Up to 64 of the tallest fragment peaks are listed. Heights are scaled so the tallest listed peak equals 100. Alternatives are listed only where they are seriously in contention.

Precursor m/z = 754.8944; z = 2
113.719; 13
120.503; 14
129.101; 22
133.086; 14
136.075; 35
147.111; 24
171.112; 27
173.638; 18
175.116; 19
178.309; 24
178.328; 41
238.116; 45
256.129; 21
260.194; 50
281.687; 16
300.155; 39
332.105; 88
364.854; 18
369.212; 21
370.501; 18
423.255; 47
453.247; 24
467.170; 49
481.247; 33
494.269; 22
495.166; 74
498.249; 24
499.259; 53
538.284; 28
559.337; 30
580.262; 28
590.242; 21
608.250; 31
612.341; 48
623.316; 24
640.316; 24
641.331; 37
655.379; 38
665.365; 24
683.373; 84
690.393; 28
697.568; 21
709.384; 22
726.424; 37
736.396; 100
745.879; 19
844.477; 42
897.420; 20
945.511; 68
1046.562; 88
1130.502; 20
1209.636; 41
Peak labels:
147.111	y1 +K
260.194	y2 +L
559.337	y5 +VAE
844.477	y8 +GEV
945.511	y9 +T
1046.562	y10 +T
1209.636	y11 +Y
171.112	b2 +LG
300.155	b3 +E
129.101	y1-H2O
745.879	parent-H2O++
136.075	imm(Y)
Candidate sequences: {"LGEYTTGEVVAELK": 0.99}
Modifications: none
Calculated mass: 1507.7770 Da
Intensity explained: 27%
Bond coverage: 8 of 13
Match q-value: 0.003
Protein: Mitochondrial import inner membrane translocase subunit Tim21 (FGENESH: predicted gene_17.174, A0A0K3CSF6)
Protein positions: 313-326
Precursor neutral mass: 1507.774 Da
Order taken from the database: L1-G2, G7-V9, V10-E12

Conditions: The study's record names Yarrowia lipolytica and Rhodotorula toruloides. The sample: strain: IFO0880; material: cells; method: label-free data-dependent acquisition, Orbitrap Fusion Lumos. The protease here was trypsin. Fragmentation was carried out by HCD.